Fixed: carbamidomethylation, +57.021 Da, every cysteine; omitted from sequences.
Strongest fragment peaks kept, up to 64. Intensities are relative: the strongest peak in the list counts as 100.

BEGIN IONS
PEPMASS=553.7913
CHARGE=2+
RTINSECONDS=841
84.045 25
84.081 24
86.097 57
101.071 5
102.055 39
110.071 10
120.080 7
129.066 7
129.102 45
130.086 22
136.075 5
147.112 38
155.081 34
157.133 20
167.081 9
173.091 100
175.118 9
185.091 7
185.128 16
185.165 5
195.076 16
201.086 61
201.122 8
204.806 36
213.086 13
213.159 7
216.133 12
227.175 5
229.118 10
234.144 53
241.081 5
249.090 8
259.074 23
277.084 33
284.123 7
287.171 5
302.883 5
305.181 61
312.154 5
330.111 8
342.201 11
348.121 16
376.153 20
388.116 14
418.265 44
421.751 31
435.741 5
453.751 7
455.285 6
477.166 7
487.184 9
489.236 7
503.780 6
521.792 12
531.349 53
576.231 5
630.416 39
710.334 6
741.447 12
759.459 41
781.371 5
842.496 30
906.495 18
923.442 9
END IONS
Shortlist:
#1 AEM(ox)EVLLASK [very strong, 99%]
Chemical formula: C47H83N11O17S
Precursor error: -0.8 ppm
Source protein: Plectin (Plec, Q9QXS1)
Residues: 1907-1916
Organism: Mus musculus
Neutral mass: 1105.568 Da
Fragment assignments:
147.11 → y1
234.14 → y2
305.18 → y3
418.27 → y4
531.35 → y5
630.42 → y6
759.46 → y7
906.50 → y8
453.75 → y8++
201.09 → b2
348.12 → b3
477.17 → b4
576.23 → b5
129.10 → y1-H2O
130.09 → y1-NH3
216.13 → y2-H2O
287.17 → y3-H2O
741.45 → y7-H2O
842.50 → y8-CH4SO
421.75 → y8-CH4SO++
284.12 → b3-CH4SO
330.11 → b3-H2O
173.09 → a2
521.79 → prec-CH4SO++
157.13 → int. LA-CO
185.13 → int. LA
185.17 → int. VL-CO
201.12 → int. EV-CO
213.16 → int. VL
227.18 → int. LL
229.12 → int. EV
249.09 → int. EM(ox)-CO
259.07 → int. EM(ox)-H2O
277.08 → int. EM(ox)
342.20 → int. EVL
376.15 → int. M(ox)EV
455.29 → int. EVLL
489.24 → int. M(ox)EVL
84.05 → immonium E-H2O
84.08 → immonium K-NH3
86.10 → immonium L/I
102.06 → immonium E

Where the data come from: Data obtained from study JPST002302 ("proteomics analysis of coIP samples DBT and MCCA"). Sample origin: Mus musculus. enzyme=trypsin. Fragmentation by HCD; spectra measured on Q Exactive.